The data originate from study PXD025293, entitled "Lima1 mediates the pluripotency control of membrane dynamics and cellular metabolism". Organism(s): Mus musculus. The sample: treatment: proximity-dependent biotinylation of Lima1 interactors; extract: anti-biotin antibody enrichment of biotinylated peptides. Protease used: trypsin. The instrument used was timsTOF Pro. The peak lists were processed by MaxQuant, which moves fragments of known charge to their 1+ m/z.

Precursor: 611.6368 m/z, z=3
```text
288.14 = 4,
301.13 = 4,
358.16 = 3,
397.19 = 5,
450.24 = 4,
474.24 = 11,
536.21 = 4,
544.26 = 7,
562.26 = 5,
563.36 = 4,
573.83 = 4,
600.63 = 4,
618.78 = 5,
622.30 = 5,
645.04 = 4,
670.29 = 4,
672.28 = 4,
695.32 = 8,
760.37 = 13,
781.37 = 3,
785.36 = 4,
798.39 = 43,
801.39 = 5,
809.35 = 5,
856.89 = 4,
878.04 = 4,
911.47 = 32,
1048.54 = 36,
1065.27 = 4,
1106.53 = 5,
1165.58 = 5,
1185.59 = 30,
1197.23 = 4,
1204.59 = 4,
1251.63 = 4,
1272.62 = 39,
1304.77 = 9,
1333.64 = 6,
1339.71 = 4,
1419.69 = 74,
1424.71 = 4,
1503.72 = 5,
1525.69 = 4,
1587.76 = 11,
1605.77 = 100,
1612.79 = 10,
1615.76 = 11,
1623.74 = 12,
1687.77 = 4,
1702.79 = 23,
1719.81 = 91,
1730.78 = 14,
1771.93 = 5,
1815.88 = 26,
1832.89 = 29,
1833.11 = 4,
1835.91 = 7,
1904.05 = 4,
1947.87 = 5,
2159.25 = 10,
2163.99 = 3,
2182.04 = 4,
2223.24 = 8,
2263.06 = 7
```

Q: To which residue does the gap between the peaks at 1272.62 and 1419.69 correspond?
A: Peak-to-peak difference 147.07; matches phenylalanine (F), residue mass 147.07.

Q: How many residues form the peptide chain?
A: A total of 14 residues.

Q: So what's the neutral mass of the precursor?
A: A neutral mass of 1831.889 Da follows from (m/z − 1.00728) × 3.

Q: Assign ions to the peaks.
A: 450.24: y3+ | 798.39: y6+ | 911.47: y7+ | 1048.54: y8+ | 1185.59: y9+ | 1272.62: y10+ | 1419.69: y11+ | 1605.77: y12+ | 1719.81: y13+ | 785.36: b6+ | 1587.76: y12-H2O+ | 1702.79: y13-NH3+ | 544.26: b4-NH3+ | 1832.89: precursor+ | 301.13: internal NW

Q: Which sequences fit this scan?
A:
1) INWFSHHLSNFQFR - 99%

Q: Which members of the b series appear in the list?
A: b6.

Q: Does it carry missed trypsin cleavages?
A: None were missed.

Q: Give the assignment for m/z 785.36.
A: Peak at m/z 785.36, assigned b6+: the first 6 residues (INWFSH), charge 1+.

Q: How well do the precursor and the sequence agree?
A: Calculation gives m/z 611.6375, hence an error of -1.1 ppm.